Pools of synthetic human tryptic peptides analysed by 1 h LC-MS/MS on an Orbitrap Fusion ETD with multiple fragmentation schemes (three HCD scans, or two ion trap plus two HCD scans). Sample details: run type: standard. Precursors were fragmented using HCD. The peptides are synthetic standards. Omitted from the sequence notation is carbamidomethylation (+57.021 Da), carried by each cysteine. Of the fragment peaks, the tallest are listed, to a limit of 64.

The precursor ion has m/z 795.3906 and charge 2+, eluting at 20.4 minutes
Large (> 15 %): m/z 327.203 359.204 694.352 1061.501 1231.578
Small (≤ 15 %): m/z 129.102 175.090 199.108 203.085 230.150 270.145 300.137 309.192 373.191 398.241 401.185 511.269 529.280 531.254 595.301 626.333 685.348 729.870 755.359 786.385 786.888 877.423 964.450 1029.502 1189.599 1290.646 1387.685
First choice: MAPTKPSFQQDPSR
Probability: 99%
Mods: none
Formula: C68H108N20O22S
Share of listed intensity explained: 96%
Backbone bonds with an ion: 8 of 13
Labelled peaks: 175.090 (a2) | 199.108 (int PT) | 203.085 (b2) | 230.150 (int TK) | 270.145 (int APT) | 300.137 (b3) | 309.192 (int PTK-H2O) | 327.203 (int PTK) | 359.204 (y3) | 373.191 (a4) | 398.241 (int APTK) | 401.185 (b4) | 511.269 (b5-H2O) | 529.280 (b5) | 531.254 (y9^2) | 595.301 (y10^2) | 626.333 (b6) | 685.348 (y12-H2O^2) | 694.352 (y12^2) | 729.870 (y13^2) | 786.385 (precursor-H2O^2) | 786.888 (precursor-H2O^2 isotope) | 877.423 (y7) | 964.450 (y8) | 1061.501 (y9) | 1189.599 (y10) | 1231.578 (b11) | 1290.646 (y11) | 1387.685 (y12)